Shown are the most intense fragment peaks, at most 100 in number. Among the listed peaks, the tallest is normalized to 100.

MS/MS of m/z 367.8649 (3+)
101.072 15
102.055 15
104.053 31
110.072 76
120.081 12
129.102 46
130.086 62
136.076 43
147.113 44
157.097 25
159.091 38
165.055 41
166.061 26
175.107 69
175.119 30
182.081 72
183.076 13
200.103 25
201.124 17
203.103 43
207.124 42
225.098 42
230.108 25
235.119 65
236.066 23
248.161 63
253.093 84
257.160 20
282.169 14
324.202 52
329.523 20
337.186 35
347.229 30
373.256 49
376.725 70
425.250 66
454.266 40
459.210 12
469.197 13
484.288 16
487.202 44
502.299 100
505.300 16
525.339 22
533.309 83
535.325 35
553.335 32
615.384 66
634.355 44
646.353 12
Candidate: DHPHIEVVR
Match confidence: almost certain, 99%
Modified residues: none
Calculated mass: 1100.5727 Da
Cleavages seen: 7 of 8
Source protein: Ryanodine receptor 3 (Ryr3, A2AGL3)
Observed mass: 1100.573 Da
Fragment matches:
102.055 → imm. E
110.072 → imm. H
175.119 → y1
225.098 → a2
253.093 → b2
257.160 → y2-NH3
329.523 → y8(3+)
373.256 → y3
376.725 → y6(2+)
425.250 → y7(2+)
459.210 → a4
469.197 → b4-H2O
484.288 → y4-H2O
487.202 → b4
502.299 → y4
615.384 → y5

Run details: The biological material was derived from Mus musculus. The sample: material: brain. Digestion enzyme: trypsin. The experiment used Q Exactive as its mass spectrometer.